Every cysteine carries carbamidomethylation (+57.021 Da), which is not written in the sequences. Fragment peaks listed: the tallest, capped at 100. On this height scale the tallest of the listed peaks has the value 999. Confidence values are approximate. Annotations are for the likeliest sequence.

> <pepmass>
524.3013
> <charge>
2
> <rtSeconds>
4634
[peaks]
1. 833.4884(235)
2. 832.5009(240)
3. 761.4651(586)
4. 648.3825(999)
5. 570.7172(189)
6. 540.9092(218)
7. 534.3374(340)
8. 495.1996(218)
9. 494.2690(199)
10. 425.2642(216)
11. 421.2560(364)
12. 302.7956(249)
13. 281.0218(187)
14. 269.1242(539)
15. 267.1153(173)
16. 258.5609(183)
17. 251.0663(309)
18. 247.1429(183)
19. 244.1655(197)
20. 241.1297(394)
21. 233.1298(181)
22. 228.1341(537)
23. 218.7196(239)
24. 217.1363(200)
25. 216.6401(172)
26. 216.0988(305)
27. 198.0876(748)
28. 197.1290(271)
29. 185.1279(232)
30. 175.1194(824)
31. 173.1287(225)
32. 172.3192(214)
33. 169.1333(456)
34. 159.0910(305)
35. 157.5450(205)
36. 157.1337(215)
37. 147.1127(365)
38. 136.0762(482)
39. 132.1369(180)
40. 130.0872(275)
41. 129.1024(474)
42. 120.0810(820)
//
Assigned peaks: {"175.12": "y1 +R", "421.26": "y3 +FV", "534.34": "y4 +L", "648.38": "y5 +N", "761.47": "y6 +I", "832.50": "y7 +A", "216.10": "b3 +GGT", "198.09": "b3-H2O", "269.12": "b4-H2O", "157.13": "internal-AI-CO", "185.13": "internal-AI", "228.13": "internal-IN", "247.14": "internal-FV", "120.08": "immonium F"}
Peptide call: GGTAINLFVR (0.99)
Precursor mass error: +0.7 ppm
Intensity explained: 49%
Bond coverage: 6 of 9
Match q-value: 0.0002
Precursor neutral mass: 1046.588 Da
Order not shown by the fragments: G1-T3, F8-V9

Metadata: The study covers Candida albicans and Proteus mirabilis HI4320. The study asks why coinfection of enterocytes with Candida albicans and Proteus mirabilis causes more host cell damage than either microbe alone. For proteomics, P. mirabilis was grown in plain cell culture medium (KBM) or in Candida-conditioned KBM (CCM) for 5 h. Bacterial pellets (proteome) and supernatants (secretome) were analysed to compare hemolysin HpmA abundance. Conditions of this sample: strain: HI4320; medium: KBM cell culture medium; treatment: none (unconditioned medium); time: 5 h. Digestion: trypsin. The mass spectrometer used for acquisition was Q Exactive HF.